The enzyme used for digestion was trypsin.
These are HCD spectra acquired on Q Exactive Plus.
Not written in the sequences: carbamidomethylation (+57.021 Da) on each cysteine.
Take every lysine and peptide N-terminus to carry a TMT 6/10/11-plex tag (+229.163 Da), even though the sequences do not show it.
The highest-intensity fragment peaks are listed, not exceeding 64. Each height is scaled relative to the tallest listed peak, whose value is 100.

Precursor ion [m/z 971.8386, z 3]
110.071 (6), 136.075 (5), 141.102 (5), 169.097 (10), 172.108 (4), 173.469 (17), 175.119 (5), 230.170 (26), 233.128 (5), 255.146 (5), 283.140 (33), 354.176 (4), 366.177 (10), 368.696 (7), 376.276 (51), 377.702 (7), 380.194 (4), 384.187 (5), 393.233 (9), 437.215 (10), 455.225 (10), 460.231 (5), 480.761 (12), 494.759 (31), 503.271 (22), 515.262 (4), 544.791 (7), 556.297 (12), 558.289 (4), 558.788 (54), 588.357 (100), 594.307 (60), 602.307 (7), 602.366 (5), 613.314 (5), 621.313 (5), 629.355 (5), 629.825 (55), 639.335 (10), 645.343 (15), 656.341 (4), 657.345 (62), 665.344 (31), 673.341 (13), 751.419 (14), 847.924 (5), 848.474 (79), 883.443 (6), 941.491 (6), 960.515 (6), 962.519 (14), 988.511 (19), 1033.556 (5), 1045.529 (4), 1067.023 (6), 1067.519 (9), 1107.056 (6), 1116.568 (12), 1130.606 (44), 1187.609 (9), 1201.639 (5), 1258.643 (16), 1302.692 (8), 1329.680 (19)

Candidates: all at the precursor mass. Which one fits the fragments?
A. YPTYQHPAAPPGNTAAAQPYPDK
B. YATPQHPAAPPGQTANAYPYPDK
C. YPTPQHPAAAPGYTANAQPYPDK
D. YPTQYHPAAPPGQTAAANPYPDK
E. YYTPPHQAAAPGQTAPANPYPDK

Option E: YYTPPHQAAAPGQTAPANPYPDK. Matched fragment ions of the b and y series: 11 for A, 5 for B, 5 for C, 13 for D and 22 for E.

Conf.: 99%
Ions assigned: y3+ at 588.357, y5+ at 848.474, b3+ at 657.345, b8++ at 594.307, b9++ at 629.825, b7++ at 558.788, y1+ at 376.276, y8+ at 1130.606, internal PGQ at 283.140, b10++ at 665.344, b6++ at 494.759, tag ion at 230.170, b10+ at 1329.680, b6+ at 988.511, b9+ at 1258.643, y6+ at 962.519, y4+ at 751.419, b2+ at 556.297, b7+ at 1116.568, internal AP at 169.097, internal PGQTA at 455.225, b3-H2O+ at 639.335, b8+ at 1187.609, b1+ at 393.233, y10+ at 1302.692, internal PPHQAA at 602.307, b15-H2O++ at 883.443, a6+ at 960.515, immonium H at 110.071, internal PPHQ at 460.231, b9-NH3++ at 621.313, a3+ at 629.355, internal AP-CO at 141.102, internal PGQT at 384.187, y9+ at 1201.639, immonium Y at 136.075, y7+ at 1033.556, b14-H2O++ at 847.924, internal PANP at 380.194, internal APGQ at 354.176, b10-H2O++ at 656.341